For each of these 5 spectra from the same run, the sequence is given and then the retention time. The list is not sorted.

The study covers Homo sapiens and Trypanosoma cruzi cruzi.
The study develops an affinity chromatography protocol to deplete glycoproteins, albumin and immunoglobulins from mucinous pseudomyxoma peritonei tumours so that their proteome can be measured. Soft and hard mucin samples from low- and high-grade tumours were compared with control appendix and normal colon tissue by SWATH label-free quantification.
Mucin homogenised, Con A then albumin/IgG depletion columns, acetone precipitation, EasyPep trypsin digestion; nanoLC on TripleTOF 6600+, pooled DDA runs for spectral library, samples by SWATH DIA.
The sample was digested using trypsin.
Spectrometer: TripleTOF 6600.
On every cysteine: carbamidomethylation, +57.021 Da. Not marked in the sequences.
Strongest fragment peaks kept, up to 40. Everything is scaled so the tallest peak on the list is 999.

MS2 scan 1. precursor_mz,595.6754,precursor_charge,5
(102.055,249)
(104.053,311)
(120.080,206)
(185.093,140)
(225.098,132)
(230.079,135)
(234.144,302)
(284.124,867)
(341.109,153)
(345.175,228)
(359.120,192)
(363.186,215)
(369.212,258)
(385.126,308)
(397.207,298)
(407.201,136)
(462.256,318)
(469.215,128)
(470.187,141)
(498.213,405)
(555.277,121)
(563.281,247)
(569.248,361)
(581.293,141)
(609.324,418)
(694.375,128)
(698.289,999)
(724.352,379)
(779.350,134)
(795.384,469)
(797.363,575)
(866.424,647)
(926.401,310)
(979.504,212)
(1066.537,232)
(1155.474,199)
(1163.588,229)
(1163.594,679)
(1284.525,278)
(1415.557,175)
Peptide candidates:
1. SHCIAEVENDEMPADLPSLAADFVESK [0.99]
Peak annotations: {"102.055": "imm. E", "104.053": "imm. M", "120.080": "imm. F", "185.093": "int PS", "225.098": "b2", "230.079": "int ND", "234.144": "y2", "284.124": "int PAD", "341.109": "int END-H2O", "345.175": "y3-H2O", "359.120": "int END", "363.186": "y3", "369.212": "int PSLA", "385.126": "b3", "397.207": "int PADL", "462.256": "y4", "498.213": "b4", "555.277": "int PSLAAD", "569.248": "b5", "581.293": "int PADLPS", "609.324": "y5", "698.289": "b6", "724.352": "y6", "779.350": "b7-H2O", "795.384": "y7", "797.363": "b7", "866.424": "y8", "926.401": "b8", "979.504": "y9", "1066.537": "y10", "1155.474": "b10", "1163.594": "y11", "1284.525": "b11", "1415.557": "b12"}
Eluted at 42.4 min

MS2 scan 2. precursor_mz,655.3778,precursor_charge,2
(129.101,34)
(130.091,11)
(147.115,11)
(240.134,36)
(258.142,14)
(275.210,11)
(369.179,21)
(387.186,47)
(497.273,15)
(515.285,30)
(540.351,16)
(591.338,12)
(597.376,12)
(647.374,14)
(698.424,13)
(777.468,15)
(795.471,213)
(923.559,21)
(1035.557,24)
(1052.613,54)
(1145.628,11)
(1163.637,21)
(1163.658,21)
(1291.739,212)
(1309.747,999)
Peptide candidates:
1. EKEKPTGPPAKK [0.99]
Peak annotations: {"129.101": "y1-H2O", "147.115": "y1", "240.134": "b2-H2O", "258.142": "b2", "275.210": "y2", "369.179": "b3-H2O", "387.186": "b3", "497.273": "b4-H2O", "515.285": "b4", "540.351": "y5", "597.376": "y6", "698.424": "y7", "777.468": "y8-H2O", "795.471": "y8", "923.559": "y9", "1035.557": "b10", "1052.613": "y10", "1145.628": "b11-H2O", "1163.637": "b11", "1163.658": "y11-NH3", "1309.747": "parent"}
Eluted at 13.3 min

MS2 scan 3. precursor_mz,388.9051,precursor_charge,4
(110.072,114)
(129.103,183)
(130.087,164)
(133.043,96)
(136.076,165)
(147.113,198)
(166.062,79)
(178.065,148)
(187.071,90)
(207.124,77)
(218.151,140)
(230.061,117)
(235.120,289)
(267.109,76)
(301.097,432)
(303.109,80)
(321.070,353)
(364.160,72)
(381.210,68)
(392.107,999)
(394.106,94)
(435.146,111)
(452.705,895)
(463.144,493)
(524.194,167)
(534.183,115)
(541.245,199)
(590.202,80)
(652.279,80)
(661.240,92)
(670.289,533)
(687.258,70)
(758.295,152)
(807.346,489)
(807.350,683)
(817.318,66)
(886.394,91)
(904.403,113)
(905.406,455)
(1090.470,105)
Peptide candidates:
1. CCAAADPHECYAK [0.99]
Peak annotations: {"110.072": "imm. H", "129.103": "y1-H2O", "130.087": "y1-NH3", "133.043": "a1", "136.076": "imm. Y", "147.113": "y1", "187.071": "int AD", "207.124": "int PH-CO", "218.151": "y2", "235.120": "int PH", "267.109": "int HE", "321.070": "b2", "364.160": "y9^3", "381.210": "y3", "392.107": "b3", "435.146": "a4", "452.705": "y7^2", "463.144": "b4", "524.194": "int PHEC", "534.183": "b5", "541.245": "y4", "590.202": "int HECY", "652.279": "y5-H2O", "670.289": "y5", "687.258": "int PHECY", "758.295": "int PHECYA", "807.346": "y6", "886.394": "y7-H2O", "904.403": "y7", "1090.470": "y9"}
Eluted at 22.5 min

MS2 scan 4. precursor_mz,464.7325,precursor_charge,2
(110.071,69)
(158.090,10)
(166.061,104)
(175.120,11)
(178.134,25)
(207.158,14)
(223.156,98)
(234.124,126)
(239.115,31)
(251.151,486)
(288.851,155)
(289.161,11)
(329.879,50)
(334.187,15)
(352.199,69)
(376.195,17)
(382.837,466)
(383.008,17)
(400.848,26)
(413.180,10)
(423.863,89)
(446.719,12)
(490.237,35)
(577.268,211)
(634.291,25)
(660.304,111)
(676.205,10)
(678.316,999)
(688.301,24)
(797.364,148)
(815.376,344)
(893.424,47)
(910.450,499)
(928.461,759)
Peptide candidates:
1. LHTSNSGGR [0.99]
Peak annotations: {"110.071": "imm. H", "158.090": "y1-NH3", "175.120": "y1", "223.156": "a2", "239.115": "int HT", "251.151": "b2", "289.161": "y3", "334.187": "b3-H2O", "352.199": "b3", "376.195": "y4", "490.237": "y5", "577.268": "y6", "660.304": "y7-H2O", "678.316": "y7", "797.364": "y8-H2O", "815.376": "y8", "928.461": "parent"}
Eluted at 20.7 min

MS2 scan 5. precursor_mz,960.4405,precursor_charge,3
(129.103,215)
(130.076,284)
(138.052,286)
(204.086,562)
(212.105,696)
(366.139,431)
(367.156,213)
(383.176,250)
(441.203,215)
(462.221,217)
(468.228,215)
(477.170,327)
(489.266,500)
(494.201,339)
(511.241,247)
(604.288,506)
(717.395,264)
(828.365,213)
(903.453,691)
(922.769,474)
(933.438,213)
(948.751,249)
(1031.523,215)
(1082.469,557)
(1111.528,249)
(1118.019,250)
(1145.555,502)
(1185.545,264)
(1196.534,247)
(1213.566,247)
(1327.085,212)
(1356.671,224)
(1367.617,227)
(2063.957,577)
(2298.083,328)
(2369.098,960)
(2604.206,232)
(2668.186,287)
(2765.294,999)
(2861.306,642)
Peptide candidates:
1. NPGNQAAYEHFETM(ox)KNQWIDNVEK [0.99]
Peak annotations: {"129.103": "y1-H2O", "212.105": "b2", "366.139": "b4-NH3", "489.266": "y4", "494.201": "b5-NH3", "604.288": "y5", "903.453": "y7", "1031.523": "y8", "1082.469": "b10", "1145.555": "y9", "2063.957": "y16", "2298.083": "y18", "2369.098": "y19", "2604.206": "b22", "2668.186": "y22", "2765.294": "y23"}
Eluted at 21.1 min